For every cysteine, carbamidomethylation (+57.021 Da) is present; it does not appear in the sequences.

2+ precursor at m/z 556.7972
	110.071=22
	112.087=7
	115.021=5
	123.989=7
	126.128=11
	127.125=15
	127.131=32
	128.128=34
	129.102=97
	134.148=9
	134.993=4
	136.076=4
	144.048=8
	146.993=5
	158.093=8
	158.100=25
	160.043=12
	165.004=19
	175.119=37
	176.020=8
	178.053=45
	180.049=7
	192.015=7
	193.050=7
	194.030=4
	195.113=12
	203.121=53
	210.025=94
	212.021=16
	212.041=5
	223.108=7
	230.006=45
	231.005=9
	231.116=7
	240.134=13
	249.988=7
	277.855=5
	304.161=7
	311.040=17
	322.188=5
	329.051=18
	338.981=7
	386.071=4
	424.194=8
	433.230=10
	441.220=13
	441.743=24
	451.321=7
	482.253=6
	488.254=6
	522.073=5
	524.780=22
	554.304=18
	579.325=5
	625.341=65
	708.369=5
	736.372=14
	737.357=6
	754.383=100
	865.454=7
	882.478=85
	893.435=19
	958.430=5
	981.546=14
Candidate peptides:
1. MVKEALHER (99%)
Mods: none
Chemical formula: C47H81N15O14S
Precursor error: -0.9 ppm
Cleavages seen: 8 of 8
Measured neutral mass: 1111.580 Da
Order not fixed by the main ion series: none
What each peak is:
  110.071 imm. H
  112.087 imm. R-NH3
  158.093 y1-NH3
  175.119 y1
  203.121 a2
  231.116 b2
  304.161 y2
  322.188 int ALH
  424.194 y3-NH3
  433.230 y7-NH3²⁺
  441.220 y3
  441.743 y7²⁺
  488.254 b4
  554.304 y4
  625.341 y5
  736.372 y6-H2O
  737.357 y6-NH3
  754.383 y6
  865.454 y7-NH3
  882.478 y7
  981.546 y8

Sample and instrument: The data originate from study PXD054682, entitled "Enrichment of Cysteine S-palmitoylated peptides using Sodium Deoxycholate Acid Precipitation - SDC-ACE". The study covers Acyrthosiphon pisum and Mus musculus. Enzymatic digestion was performed using trypsin. Fragmentation was done with HCD.